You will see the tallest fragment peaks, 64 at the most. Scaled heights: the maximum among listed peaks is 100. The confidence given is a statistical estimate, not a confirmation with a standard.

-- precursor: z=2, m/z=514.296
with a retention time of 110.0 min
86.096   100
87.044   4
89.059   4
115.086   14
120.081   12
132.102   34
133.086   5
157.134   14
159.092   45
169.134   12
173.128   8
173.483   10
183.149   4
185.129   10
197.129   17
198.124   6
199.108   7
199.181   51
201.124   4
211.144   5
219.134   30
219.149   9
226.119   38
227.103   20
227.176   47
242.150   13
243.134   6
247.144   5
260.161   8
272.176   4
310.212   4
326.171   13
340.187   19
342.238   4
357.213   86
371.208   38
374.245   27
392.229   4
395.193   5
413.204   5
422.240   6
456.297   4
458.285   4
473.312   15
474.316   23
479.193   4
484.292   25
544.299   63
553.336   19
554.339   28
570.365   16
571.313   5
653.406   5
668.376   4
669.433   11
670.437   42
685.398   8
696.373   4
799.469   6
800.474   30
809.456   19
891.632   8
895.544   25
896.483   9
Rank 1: ALWIPEVSI, probability 98%
Modifications: none
Theoretical neutral mass: 1026.5750 Da
Explained intensity: 38%
Bonds covered: 5 of 8
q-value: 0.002
Neutral mass: 1026.577 Da
Order not shown by the fragments: A1-L2, P5-V7
Peak identities:
86.096   100 "imm L/I"
87.044   4 "?"
89.059   4 "?"
115.086   14 "?"
120.081   12 "?"
132.102   34 "y_1"
133.086   5 "?"
157.134   14 "a_2"
159.092   45 "imm W"
169.134   12 "?"
173.128   8 "?"
173.483   10 "?"
183.149   4 "?"
185.129   10 "b_2"
197.129   17 "?"
198.124   6 "?"
199.108   7 "?"
199.181   51 "?"
201.124   4 "y_2-H2O"
211.144   5 "?"
219.134   30 "y_2"
219.149   9 "?"
226.119   38 "?"
227.103   20 "?"
227.176   47 "?"
242.150   13 "?"
243.134   6 "?"
247.144   5 "?"
260.161   8 "?"
272.176   4 "?"
310.212   4 "?"
326.171   13 "internal PEV"
340.187   19 "internal IPE"
342.238   4 "?"
357.213   86 "?"
371.208   38 "b_3"
374.245   27 "?"
392.229   4 "?"
395.193   5 "?"
413.204   5 "internal PEVS"
422.240   6 "?"
456.297   4 "a_4"
458.285   4 "?"
473.312   15 "?"
474.316   23 "?"
479.193   4 "?"
484.292   25 "b_4"
544.299   63 "y_5"
553.336   19 "?"
554.339   28 "?"
570.365   16 "?"
571.313   5 "?"
653.406   5 "?"
668.376   4 "?"
669.433   11 "?"
670.437   42 "?"
685.398   8 "?"
696.373   4 "?"
799.469   6 "?"
800.474   30 "?"
809.456   19 "b_7"
891.632   8 "?"
895.544   25 "?"
896.483   9 "b_8"
Looks chimeric with: IIFVPVPQL/2 at m/z 513.32, with b_2 227.176, y_2 260.161, y_3 357.213, b_3 374.245, b_4 473.312, y_5 553.336, b_5 570.365, b_6 669.433, y_7 799.469

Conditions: The sample material stems from Homo sapiens. The sample: run type: fraction series; strain: SK-N-MC expressing HLA-A*02:01; material: cells; health: Ewing sarcoma; treatment: untreated; extract: HLA class I peptides (bb7.2 immunoprecipitation); fraction: 2. No protease was used to prepare these peptides. The measurements were made on Orbitrap Fusion.